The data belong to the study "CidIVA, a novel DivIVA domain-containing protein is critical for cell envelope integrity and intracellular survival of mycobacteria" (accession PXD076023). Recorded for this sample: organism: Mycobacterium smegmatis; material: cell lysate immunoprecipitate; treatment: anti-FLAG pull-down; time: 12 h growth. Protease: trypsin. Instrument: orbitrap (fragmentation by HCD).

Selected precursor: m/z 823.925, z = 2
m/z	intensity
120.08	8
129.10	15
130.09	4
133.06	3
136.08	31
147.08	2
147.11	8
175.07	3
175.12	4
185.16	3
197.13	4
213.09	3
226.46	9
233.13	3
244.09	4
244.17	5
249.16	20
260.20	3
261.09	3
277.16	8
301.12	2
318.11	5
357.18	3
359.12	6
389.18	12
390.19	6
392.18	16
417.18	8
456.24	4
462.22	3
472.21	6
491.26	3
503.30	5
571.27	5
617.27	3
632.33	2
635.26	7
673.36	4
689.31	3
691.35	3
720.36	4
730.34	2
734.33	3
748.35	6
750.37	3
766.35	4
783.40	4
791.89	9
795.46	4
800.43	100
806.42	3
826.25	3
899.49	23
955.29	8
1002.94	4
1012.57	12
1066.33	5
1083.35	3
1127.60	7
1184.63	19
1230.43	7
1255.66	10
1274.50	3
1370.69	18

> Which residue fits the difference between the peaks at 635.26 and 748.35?
Measured gap 113.09 versus residue mass 113.08: a match to leucine or isoleucine (L/I).

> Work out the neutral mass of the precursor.
1645.835 Da, which is the difference m/z − 1.00728 multiplied by 2.

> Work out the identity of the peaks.
  175.12 y1
  503.30 y4
  632.33 y5
  800.43 y7
  899.49 y8
  1012.57 y9
  1127.60 y10
  1184.63 y11
  1255.66 y12
  1370.69 y13
  277.16 b2
  392.18 b3
  635.26 b6
  748.35 b7
  783.40 y7-NH3
  730.34 b7-H2O
  249.16 a2
  720.36 a7
  197.13 int. VP
  244.09 int. DAG
  357.18 int. LDAG
  359.12 int. DAGD
  136.08 imm. Y

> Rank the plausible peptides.
1. YLDAGDLVPAELTNR (high)

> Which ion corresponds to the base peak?
Peak at m/z 800.43, assigned y7: the last 7 residues (PAELTNR), charge 1+.

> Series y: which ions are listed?
y1, y4, y5, y7, y8, y9, y10, y11, y12 and y13.

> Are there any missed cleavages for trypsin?
It has none.

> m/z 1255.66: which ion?
m/z 1255.66 is assigned as y12, that is, the last 12 residues (AGDLVPAELTNR), charge 1+.